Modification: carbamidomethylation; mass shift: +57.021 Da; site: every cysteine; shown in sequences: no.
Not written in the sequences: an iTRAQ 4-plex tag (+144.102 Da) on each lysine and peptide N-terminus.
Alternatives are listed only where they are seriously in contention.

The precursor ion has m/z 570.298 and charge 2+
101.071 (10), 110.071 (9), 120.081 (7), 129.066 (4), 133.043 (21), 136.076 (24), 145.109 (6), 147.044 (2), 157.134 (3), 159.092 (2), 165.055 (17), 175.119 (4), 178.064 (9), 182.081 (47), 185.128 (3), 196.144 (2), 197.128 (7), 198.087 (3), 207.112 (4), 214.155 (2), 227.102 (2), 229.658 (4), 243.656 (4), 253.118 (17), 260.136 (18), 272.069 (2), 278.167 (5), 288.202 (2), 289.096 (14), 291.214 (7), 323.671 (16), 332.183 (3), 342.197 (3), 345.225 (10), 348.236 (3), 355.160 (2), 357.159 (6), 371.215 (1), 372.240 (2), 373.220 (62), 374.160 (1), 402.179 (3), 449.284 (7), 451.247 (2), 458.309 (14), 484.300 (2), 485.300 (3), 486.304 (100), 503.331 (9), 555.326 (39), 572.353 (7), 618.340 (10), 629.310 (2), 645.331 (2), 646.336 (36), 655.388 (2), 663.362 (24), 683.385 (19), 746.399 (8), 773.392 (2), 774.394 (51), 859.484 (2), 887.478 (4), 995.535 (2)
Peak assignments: 182.081 (y1 +Y) | 253.118 (y2 +A) | 260.136 (b1 +D) | 373.220 (b2 +I) | 486.304 (b3 +I) | 646.336 (b4 +C) | 774.394 (b5 +Q) | 887.478 (b6 +I) | 345.225 (a2) | 458.309 (a3) | 618.340 (a4) | 746.399 (a5) | 859.484 (a6) | 157.134 (internal IA-CO) | 185.128 (internal IA) | 289.096 (internal CQ) | 402.179 (internal ICQ) | 101.071 (imm. Q) | 133.043 (imm. C(cam)) | 136.076 (imm. Y) | 145.109 (cleaved tag)
Assignment: DIICQIAY - very high, 99%
Mods: only the fixed ones; Molecular formula: C48[13C]3H82N11[15N]O15S; Calculated mass: 1138.5814 Da; Bond coverage: 7 of 7; Taxon: Mus musculus; Termini: one end was not made by the enzyme

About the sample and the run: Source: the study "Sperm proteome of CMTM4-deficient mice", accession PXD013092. Sample: Mus musculus. The sample: material: sperm; itraq mix: Cmtm4 knockout and wild type. Digestion enzyme: trypsin. These spectra were measured on Q Exactive.